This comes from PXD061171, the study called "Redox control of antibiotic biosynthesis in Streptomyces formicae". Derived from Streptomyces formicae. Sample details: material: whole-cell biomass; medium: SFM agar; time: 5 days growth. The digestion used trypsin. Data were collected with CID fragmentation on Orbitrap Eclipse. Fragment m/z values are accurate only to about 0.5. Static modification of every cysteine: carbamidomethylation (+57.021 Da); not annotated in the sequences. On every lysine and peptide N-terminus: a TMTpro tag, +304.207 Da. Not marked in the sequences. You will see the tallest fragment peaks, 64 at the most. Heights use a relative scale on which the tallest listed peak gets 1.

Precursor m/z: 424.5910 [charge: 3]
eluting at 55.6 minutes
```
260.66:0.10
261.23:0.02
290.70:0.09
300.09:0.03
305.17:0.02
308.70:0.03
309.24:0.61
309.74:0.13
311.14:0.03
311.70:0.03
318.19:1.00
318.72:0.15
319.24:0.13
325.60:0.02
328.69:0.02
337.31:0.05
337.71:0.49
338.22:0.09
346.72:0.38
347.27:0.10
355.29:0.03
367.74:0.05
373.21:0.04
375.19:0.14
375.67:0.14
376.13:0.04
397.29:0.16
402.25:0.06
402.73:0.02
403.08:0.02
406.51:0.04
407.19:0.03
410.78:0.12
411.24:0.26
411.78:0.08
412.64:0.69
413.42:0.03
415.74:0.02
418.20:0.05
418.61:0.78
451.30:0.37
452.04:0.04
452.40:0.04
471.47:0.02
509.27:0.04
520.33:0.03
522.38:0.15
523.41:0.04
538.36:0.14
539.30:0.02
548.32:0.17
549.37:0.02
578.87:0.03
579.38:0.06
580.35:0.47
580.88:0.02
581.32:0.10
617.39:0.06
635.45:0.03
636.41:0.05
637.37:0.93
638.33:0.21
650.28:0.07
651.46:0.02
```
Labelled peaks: 318.19 [y3(2+)] | 346.72 [y4(2+)] | 410.78 [y6(2+)] | 418.61 [prec-18(3+)] | 451.30 [y1] | 509.27 [b2] | 538.36 [y2] | 539.30 [y2 isotope] | 580.35 [b3] | 635.45 [y3] | 637.37 [b4] | 638.33 [b4 isotope]
Sequence: FGAGPSK - confident
Formula: C46[13C]14H96N10[15N]4O15
Mass error: -1.5 ppm
Matched intensity: 48%
Bond coverage: 6 of 6
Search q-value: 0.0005
Order not shown by the fragments: none